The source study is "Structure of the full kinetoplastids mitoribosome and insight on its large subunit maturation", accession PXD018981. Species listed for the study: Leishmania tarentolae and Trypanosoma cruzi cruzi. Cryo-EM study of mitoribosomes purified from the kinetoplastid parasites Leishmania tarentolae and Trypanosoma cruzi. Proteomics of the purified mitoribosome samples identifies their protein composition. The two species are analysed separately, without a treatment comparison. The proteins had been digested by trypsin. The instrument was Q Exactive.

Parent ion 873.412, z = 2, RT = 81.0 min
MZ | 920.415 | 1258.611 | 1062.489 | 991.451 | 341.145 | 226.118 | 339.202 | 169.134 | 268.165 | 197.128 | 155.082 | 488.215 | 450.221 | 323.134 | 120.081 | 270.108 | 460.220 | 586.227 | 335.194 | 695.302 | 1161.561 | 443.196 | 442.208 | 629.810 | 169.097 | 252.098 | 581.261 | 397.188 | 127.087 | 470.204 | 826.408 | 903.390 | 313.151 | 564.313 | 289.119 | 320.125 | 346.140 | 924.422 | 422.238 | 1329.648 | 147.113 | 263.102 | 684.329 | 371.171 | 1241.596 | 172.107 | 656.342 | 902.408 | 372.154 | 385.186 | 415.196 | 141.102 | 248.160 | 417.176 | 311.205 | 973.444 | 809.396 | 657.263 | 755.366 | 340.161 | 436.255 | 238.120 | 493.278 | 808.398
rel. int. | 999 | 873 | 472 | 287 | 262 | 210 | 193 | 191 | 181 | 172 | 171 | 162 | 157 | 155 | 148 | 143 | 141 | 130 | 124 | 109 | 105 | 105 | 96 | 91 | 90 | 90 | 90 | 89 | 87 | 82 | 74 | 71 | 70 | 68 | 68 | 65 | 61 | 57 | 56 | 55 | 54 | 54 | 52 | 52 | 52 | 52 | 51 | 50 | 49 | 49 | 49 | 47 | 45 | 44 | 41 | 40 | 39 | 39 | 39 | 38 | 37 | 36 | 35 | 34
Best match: FDGPAPVAAPQNMN[+0.9840]STK (confidence 99%)
Mods: deamidation on N14 | Theoretical neutral mass: 1744.8090 Da | Share of listed intensity explained: 84% | Bond coverage: 14 of 16 | Source protein: Uncharacterized protein (LtaPh_3300100, A0A640KW45) | Organism: Leishmania tarentolae | Measured neutral mass: 1744.809 Da
Explained peaks:
920.42 → y8
1258.61 → y12
1062.49 → y10
991.45 → y9
341.15 → int(DGPA)
226.12 → int(PQ)
339.20 → int(APVA)
169.13 → int(PV-CO)
268.17 → int(APV)
197.13 → int(PV)
155.08 → int(GP)
488.22 → b5
450.22 → y4
120.08 → F immonium
270.11 → int(DGP)
460.22 → a5
586.23 → int(PQNMN[+0.9840])
335.19 → y3
695.30 → y6
1161.56 → y11
629.81 → y12++
169.10 → int(PA)
581.26 → y5
127.09 → int(GP-CO)
470.20 → b5-H2O
826.41 → b9
903.39 → y8-NH3
564.31 → int(PVAAPQ)
320.13 → b3
1329.65 → y13
147.11 → y1
263.10 → b2
684.33 → b7
1241.60 → y12-NH3
656.34 → a7
902.41 → y8-H2O
141.10 → int(PA-CO)
248.16 → y2
417.18 → b4
973.44 → y9-H2O
755.37 → b8
340.16 → int(PQN)
436.26 → int(PAPVA)
808.40 → b9-H2O